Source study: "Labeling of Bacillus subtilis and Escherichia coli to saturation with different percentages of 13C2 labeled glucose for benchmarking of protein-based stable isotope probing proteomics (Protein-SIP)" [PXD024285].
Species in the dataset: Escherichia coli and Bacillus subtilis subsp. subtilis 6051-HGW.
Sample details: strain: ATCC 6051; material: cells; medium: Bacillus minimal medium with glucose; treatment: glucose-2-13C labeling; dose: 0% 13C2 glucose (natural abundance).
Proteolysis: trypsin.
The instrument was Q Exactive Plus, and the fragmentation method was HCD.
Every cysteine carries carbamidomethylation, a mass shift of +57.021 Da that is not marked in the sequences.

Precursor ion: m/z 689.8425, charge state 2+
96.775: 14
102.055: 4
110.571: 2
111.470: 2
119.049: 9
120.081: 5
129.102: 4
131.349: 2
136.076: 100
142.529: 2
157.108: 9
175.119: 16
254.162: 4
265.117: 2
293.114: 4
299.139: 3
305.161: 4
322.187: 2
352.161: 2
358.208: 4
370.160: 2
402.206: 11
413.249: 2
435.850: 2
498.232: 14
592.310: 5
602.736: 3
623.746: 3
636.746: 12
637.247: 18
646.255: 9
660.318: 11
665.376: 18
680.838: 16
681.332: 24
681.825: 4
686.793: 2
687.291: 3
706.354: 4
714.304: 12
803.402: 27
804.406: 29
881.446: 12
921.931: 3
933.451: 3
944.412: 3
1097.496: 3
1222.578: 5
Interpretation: RPEDTDMVIFR
ID confidence: firm, 99%
Lower-ranked matches: none in contention
PTMs: none
Calculated monoisotopic mass: 1377.6711 Da
Precursor error: -0.5 ppm
Explained intensity: 33%
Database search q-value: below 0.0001
Neutral mass: 1377.670 Da
Peak annotations: 681.332: precursor-NH3^2+ | 665.376: y5 | 680.838: precursor-H2O^2+ | 175.119: y1 | 498.232: b4 | 714.304: b6 | 881.446: y7 | 157.108: y1-H2O | 1222.578: y10 | 120.081: imm. F | 305.161: y2-NH3 | 102.055: imm. E | 254.162: b2 | 944.412: b8 | 322.187: y2